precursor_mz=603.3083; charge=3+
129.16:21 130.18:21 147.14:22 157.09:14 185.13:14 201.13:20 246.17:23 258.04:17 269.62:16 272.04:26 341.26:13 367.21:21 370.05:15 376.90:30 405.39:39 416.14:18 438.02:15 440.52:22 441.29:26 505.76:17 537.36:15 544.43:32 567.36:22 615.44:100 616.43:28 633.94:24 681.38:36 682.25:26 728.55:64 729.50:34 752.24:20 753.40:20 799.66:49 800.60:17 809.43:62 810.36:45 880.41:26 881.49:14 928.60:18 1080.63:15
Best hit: (carb)-HWAEGGAGAEALAQAVVK, moderate, 80%
Peak annotations: y6 = 615.44, y7 = 728.55, b8 = 809.43, y8 = 799.66, b8 2+ = 405.39, b6 = 681.38, y7 13C = 729.50, y5 = 544.43, b7 2+ = 376.90, y6 13C = 616.43, b9 = 880.41, y2 = 246.17, y1 = 147.14, b4 = 567.36, y1-H2O = 129.16, b2 = 367.21, b7 = 752.24, y9 = 928.60, y8 13C = 800.60, b11 = 1080.63, b9 13C = 881.49, b6 2+ = 341.26

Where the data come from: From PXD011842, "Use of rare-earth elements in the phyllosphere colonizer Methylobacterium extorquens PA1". Organism: Methylorubrum extorquens PA1. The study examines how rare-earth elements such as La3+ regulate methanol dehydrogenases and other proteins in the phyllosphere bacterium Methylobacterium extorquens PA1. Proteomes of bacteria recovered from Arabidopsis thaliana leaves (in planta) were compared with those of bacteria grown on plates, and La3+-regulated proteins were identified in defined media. Experimental condition: strain: PA1; material: bacterial cells. Digestion was done with trypsin. Fragmentation by HCD; spectra measured on Orbitrap Fusion. Fragment masses are of low resolution, good to about 0.5 m/z.